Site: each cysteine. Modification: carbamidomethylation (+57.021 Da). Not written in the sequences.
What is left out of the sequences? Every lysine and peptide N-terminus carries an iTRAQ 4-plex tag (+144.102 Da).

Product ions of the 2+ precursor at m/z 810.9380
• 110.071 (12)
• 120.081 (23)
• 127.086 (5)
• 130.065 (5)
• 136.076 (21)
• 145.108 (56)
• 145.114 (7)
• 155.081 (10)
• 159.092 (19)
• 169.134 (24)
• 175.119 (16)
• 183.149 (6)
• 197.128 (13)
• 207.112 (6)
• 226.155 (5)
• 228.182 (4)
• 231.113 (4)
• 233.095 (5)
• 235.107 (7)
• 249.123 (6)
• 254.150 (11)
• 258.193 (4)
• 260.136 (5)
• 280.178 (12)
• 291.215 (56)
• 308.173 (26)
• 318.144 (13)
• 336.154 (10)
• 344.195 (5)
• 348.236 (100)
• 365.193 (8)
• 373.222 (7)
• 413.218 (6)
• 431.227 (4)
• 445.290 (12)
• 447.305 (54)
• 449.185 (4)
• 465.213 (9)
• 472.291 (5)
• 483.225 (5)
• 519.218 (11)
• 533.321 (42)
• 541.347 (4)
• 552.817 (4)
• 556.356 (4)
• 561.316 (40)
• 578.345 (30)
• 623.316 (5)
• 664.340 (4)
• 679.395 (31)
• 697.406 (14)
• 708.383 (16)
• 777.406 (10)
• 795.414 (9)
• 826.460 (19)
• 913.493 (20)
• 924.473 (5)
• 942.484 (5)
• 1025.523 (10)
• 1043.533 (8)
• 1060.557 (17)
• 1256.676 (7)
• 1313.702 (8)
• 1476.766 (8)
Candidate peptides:
#1 YGPVFSFTMVGK [near certain]
Modifications: only the fixed ones | Explained intensity: 81% | Taxon: Mus musculus | Neutral mass: 1619.861 Da | Order taken from the database: P3-V4
Explained peaks:
- y1, 291.215
- y2, 348.236
- y3, 447.305
- y4, 578.345
- y5, 679.395
- y6, 826.460
- y7, 913.493
- y8, 1060.557
- y10, 1256.676
- y11, 1313.702
- b1, 308.173
- b2, 365.193
- b4, 561.316
- b5, 708.383
- b6, 795.414
- b7, 942.484
- b8, 1043.533
- b6-H2O, 777.406
- b7-H2O, 924.473
- b8-H2O, 1025.523
- a1, 280.178
- a4, 533.321
- int GP-CO, 127.086
- int GP, 155.081
- int PV-CO, 169.134
- int PV, 197.128
- int FS-CO, 207.112
- int FT-H2O, 231.113
- int TM, 233.095
- int FS, 235.107
- int FT, 249.123
- int GPV, 254.150
- int SFT-H2O, 318.144
- int SFT, 336.154
- int PVF, 344.195
- int PVFS, 431.227
- int FSFT, 483.225
- imm F, 120.081
- imm Y, 136.076
- whole tag, 145.108

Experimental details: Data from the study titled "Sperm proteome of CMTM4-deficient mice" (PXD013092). Biological source: Mus musculus. Recorded for this sample: material: sperm; itraq mix: Cmtm4 knockout and wild type. Enzyme used for proteolysis: trypsin. Data were collected on Q Exactive.